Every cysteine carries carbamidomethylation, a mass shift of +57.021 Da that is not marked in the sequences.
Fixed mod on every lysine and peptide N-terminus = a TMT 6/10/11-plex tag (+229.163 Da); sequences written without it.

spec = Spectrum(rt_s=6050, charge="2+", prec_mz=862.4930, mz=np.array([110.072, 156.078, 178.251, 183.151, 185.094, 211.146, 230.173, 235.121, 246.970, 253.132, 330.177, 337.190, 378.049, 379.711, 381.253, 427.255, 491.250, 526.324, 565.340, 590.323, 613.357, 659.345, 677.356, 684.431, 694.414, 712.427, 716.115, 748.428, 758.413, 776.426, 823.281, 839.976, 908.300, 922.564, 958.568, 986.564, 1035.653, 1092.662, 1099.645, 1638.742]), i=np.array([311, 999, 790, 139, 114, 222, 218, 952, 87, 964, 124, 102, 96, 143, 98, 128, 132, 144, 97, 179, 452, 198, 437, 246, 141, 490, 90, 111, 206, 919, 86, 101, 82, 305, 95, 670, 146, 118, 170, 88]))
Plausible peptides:
- NM(+15.99)VSVPLIGTTIPH (99%)
Mods: oxidation on M2; Formula: C74[13C]4H131N18[15N]O22S; Intensity explained: 78%; Cleavages seen: 8 of 13; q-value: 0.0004; Peptide ends: one end was not made by the enzyme; Order not shown by the fragments: N1-M2, P6-L7, G9-I12
Peak assignments: 110.072 (imm(H)), 156.078 (y1), 183.151 (internal PL-CO), 211.146 (internal PL), 230.173 (tag ion), 235.121 (y2-H2O), 253.132 (y2), 381.253 (internal PLIG), 427.255 (b2-CH4SO), 491.250 (b2), 526.324 (b3-CH4SO), 590.323 (b3), 613.357 (b4-CH4SO), 659.345 (b4-H2O), 677.356 (b4), 712.427 (b5-CH4SO), 748.428 (a5), 758.413 (b5-H2O), 776.426 (b5), 922.564 (b7-CH4SO), 958.568 (a7), 986.564 (b7), 1035.653 (b8-CH4SO), 1099.645 (b8)

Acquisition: The sample comes from Desulfitobacterium hafniense DCB-2. Recorded for this sample: strain: DCB-2; material: cells; extract: OFF-Gel peptide fraction; fraction: 12. The digesting enzyme was trypsin. MS2 spectra: HCD, acquired on Orbitrap Fusion Lumos.